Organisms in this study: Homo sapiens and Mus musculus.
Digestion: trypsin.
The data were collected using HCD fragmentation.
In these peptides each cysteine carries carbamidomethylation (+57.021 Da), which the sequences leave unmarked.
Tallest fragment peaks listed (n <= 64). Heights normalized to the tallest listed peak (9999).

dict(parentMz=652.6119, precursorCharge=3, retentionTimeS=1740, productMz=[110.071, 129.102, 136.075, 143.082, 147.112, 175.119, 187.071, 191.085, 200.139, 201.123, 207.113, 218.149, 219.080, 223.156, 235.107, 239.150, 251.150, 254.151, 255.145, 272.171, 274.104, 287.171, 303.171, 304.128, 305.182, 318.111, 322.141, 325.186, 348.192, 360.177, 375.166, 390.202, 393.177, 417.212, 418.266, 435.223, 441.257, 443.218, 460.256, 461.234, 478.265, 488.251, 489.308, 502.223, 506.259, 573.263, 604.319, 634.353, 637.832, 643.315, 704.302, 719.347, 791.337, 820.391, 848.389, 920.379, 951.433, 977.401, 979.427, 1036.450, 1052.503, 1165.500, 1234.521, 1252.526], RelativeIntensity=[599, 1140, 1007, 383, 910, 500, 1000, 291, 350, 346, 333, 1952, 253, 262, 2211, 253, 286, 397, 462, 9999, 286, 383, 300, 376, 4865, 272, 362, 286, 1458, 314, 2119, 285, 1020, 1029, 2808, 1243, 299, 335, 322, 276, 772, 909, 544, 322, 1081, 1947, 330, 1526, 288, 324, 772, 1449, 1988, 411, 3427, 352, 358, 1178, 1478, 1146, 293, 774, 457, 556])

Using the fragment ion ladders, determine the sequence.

The neutral mass of the precursor (m/z 652.6119, 3+) is 1954.814 Da.

For the y series, read from the C-terminus and start from water plus a proton (19.018):
y1 175.119: +156.101 = R
y2 272.171: +97.052 = P
y4 502.223: +230.052 = possibly D + D
y5 573.263: +71.040 = A
y6 704.302: +131.039 = M
y7 791.337: +87.035 = S
y8 920.379: +129.042 = E
y9 977.401: +57.022 = G
Delta mass, final y ion to intact peptide (MH+): 978.42 = unidentified residues

The b ions, taken from the N-terminus, build up from a proton (1.007):
b(n) 441.257: +440.250 = unidentified residues
b(n) 604.319: +163.062 = Y
b(n) 719.347: +115.028 = D
b(n) 848.389: +129.042 = E
b(n) 979.427: +131.038 = M
b(n) 1036.450: +57.023 = G
b(n) 1165.500: +129.050 = E
b(n) 1252.526: +87.026 = S

Combined: [440.250]YDEMGESMA[230.052]PR. These steps give only the mass of each gap.

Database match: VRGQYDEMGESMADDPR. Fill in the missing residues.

Gap 440.250 -> VRGQ (440.250)
Gap 230.052 -> DD (230.054)
The whole peptide comes to 1954.815 Da, against 1954.814 measured.

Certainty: 99%
Assigned peaks: {"175.119": "y1+", "272.171": "y2+", "502.223": "y4+", "573.263": "y5+", "704.302": "y6+", "791.337": "y7+", "920.379": "y8+", "977.401": "y9+", "441.257": "b4+", "604.319": "b5+", "719.347": "b6+", "360.177": "b6++", "848.389": "b7+", "979.427": "b8+", "1036.450": "b9+", "1165.500": "b10+", "1252.526": "b11+", "255.145": "y2-NH3+", "239.150": "b2-NH3+", "1234.521": "b11-H2O+", "820.391": "a7+", "951.433": "a8+", "187.071": "int GE", "191.085": "int SM-CO", "219.080": "int SM", "274.104": "int GES", "318.111": "int EMG", "136.075": "imm. Y"}